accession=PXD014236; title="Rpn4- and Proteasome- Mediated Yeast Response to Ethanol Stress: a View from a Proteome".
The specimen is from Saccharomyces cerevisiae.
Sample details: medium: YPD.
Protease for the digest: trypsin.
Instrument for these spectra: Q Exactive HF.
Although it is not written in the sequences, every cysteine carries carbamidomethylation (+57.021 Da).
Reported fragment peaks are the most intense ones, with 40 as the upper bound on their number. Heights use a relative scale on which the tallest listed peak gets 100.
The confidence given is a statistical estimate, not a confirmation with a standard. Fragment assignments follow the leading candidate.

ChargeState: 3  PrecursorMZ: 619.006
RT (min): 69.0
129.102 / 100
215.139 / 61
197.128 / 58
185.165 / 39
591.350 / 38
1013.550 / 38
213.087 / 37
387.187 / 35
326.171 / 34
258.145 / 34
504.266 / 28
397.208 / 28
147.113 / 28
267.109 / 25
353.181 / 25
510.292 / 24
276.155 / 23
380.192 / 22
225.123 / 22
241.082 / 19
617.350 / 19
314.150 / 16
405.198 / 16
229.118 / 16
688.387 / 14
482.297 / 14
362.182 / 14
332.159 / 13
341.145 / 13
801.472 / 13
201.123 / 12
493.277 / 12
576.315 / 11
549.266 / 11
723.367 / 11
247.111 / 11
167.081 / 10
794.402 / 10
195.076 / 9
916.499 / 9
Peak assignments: y1-H2O = 129.10; a2 = 215.14; y9 = 1013.55; y3-H2O = 387.19; int(PDL) = 326.17; y2-H2O = 258.15; y4 = 504.27; int(PDLA) = 397.21; y1 = 147.11; b3-H2O = 353.18; int(PDLAL) = 510.29; y2 = 276.16; b2-H2O = 225.12; y5 = 617.35; y3 = 405.20; y6 = 688.39; y7 = 801.47; y8 = 916.50
Peptide: ELQETLKPDLALVEEK
How sure: secure
Runners-up: nothing close
PTMs: none | Chemical formula: C82H139N19O29 | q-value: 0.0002 | Termini: one end was not made by the enzyme | Residues whose order the peaks leave open: E1-K7